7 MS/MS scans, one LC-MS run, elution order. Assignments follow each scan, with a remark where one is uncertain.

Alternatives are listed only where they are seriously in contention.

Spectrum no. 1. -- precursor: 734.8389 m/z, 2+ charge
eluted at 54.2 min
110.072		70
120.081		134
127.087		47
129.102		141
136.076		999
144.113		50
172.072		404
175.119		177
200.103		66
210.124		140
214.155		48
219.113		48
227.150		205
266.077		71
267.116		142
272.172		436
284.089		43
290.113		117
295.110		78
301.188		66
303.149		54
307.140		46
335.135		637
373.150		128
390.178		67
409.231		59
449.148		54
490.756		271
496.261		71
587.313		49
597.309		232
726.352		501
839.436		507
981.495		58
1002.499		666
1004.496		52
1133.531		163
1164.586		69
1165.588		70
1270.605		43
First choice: GNYMYIETSHPR picked at isotope +1
Conf.: 99%
Mods: none; Share of listed intensity explained: 72%; Neutral mass: 1467.663 Da (M+1 peak)
What each peak is: 110.072 is imm H, 136.076 is imm Y, 172.072 is b2, 175.119 is y1, 267.116 is int. YM-CO, 272.172 is y2, 295.110 is int. YM, 307.140 is a3, 335.135 is b3, 409.231 is y3, 449.148 is b4-NH3, 496.261 is y4, 597.309 is y5, 726.352 is y6, 839.436 is y7, 1002.499 is y8, 1133.531 is y9

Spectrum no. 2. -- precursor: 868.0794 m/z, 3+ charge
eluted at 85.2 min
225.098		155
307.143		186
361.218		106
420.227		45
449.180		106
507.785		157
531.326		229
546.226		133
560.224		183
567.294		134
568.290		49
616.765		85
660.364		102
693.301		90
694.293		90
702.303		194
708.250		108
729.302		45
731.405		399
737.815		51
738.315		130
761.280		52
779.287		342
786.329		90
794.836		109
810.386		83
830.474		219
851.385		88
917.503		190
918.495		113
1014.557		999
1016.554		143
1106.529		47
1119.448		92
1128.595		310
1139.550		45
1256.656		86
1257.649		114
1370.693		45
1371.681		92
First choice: N[+0.9840]HC[+57.0215]GTHAPGWLNGANPSVAEGIVSR
Conf.: 95%
Mods: deamidation on N1 and carbamidomethylation on C3; Share of listed intensity explained: 75%; Neutral mass: 2601.216 Da
What each peak is: 225.098 is a2, 361.218 is y3, 507.785 is y10^2, 531.326 is y5, 560.224 is b10^2, 568.290 is int. PGWLN, 616.765 is b11^2, 660.364 is y6, 702.303 is b13^2, 708.250 is b6, 729.302 is b14-NH3^2, 731.405 is y7, 737.815 is b14^2, 761.280 is b7-H2O, 779.287 is b7, 786.329 is b15-NH3^2, 794.836 is b15^2, 830.474 is y8, 917.503 is y9, 1014.557 is y10, 1119.448 is b10, 1128.595 is y11, 1256.656 is y13, 1257.649 is y13 isotope, 1370.693 is y14

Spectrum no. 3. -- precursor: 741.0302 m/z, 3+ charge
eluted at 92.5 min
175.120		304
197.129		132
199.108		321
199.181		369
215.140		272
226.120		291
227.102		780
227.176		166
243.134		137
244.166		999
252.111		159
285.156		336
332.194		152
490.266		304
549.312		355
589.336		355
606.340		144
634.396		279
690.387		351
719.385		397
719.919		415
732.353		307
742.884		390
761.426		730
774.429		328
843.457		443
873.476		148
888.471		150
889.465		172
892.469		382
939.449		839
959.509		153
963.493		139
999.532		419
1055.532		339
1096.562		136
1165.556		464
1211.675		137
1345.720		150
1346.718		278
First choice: ALHNLTSSDPEYMATTMLPK picked at isotope +1
Conf.: 90%
Mods: none; Share of listed intensity explained: 40%; Neutral mass: 2220.069 Da (M+1 peak)
What each peak is: 244.166 is y2, 549.312 is b5, 589.336 is y5, 690.387 is y6, 719.385 is b7-H2O, 761.426 is y7, 892.469 is y8, 939.449 is b9, 1055.532 is y9, 1165.556 is b11

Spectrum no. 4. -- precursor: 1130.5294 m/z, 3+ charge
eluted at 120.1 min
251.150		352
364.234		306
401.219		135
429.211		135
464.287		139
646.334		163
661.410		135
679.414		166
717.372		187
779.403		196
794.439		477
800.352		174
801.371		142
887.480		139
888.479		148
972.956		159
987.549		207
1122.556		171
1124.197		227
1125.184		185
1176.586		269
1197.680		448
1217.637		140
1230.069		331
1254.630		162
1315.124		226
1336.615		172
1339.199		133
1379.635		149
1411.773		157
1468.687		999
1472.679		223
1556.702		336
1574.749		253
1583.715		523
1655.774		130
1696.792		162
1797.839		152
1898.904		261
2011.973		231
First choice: QLGFGEQ[+0.9840]GISTYYSSNC[+57.0215]NKSDAEFIQGFLK
Conf.: 30%
Competing matches: QLGFGEQGISTYYSSNC[+57.0215]NKSDAEFIQGFLK picked at isotope +1 (prob. 30%)
Neutral mass: 3388.566 Da
What each peak is (best match): 429.211 is b4-NH3, 464.287 is y4, 800.352 is b8-H2O, 972.956 is y17^2, 1230.069 is y21^2, 1254.630 is y11, 1315.124 is y23^2, 1379.635 is y24^2, 1472.679 is y26^2, 1556.702 is b28-H2O^2

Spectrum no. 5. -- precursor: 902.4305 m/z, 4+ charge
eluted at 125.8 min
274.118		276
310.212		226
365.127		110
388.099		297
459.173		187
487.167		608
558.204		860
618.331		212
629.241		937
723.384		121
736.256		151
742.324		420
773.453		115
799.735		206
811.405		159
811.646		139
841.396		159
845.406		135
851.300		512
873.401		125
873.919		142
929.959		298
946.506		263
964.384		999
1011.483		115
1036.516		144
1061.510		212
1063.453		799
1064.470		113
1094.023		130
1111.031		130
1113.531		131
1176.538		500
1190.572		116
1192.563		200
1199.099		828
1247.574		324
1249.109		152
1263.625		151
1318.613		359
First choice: GC[+57.0215]FPIVYDQEPLDNVLEEHDQRLDFALGMGK picked at isotope +1
Conf.: 85%
Mods: carbamidomethylation on C2; Share of listed intensity explained: 28%; Neutral mass: 3605.693 Da (M+1 peak)
What each peak is: 310.212 is int. PIV, 365.127 is b3, 618.331 is y11^2, 723.384 is y7, 799.735 is y21^3, 929.959 is y16^2, 1036.516 is y18^2, 1063.453 is b9-NH3, 1094.023 is y19^2, 1190.572 is y21-NH3^2, 1199.099 is y21^2, 1263.625 is y22^2

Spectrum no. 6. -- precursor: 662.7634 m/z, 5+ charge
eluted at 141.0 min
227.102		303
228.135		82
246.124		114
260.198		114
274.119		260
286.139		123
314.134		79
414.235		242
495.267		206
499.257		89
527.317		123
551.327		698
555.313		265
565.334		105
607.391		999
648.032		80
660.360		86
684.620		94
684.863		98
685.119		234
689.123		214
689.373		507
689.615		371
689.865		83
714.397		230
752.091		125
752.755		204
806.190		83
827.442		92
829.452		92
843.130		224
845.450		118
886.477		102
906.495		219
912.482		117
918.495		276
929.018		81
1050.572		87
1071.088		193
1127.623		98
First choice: LGVDGLPESWLNGLLHKEWLDKEIAAYLK picked at isotope +2
Conf.: 90%
Mods: none; Share of listed intensity explained: 29%; Neutral mass: 3308.781 Da (M+2 peak)
What each peak is: 260.198 is y2, 286.139 is int. DGL, 314.134 is int. PES, 527.317 is a6, 555.313 is b6, 565.334 is y5, 714.397 is y18^3, 752.091 is y19^3, 843.130 is y21^3, 906.495 is b17-H2O^2, 918.495 is y23^3, 929.018 is y15^2, 1071.088 is y18^2, 1127.623 is y19^2

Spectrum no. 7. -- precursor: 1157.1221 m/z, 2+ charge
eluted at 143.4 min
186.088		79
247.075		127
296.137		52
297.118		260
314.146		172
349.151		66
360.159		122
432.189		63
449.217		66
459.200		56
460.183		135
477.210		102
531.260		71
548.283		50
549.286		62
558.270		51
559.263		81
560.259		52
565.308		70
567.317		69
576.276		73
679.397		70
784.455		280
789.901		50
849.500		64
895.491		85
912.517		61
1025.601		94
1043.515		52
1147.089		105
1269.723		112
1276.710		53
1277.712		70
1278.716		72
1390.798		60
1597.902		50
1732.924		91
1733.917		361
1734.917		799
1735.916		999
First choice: DMLLNQTNLLMLQPLQEVAK picked at isotope +1
Conf.: 90%
Mods: none; Share of listed intensity explained: 18%; Neutral mass: 2312.230 Da (M+1 peak)
What each peak is: 247.075 is b2, 360.159 is b3, 784.455 is y7, 895.491 is y8-NH3, 912.517 is y8, 1025.601 is y9, 1043.515 is b9, 1269.723 is y11, 1597.902 is y14

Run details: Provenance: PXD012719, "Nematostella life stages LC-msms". organism=Nematostella vectensis. Protease used: trypsin. Fragment spectra were generated by HCD and measured on Q Exactive.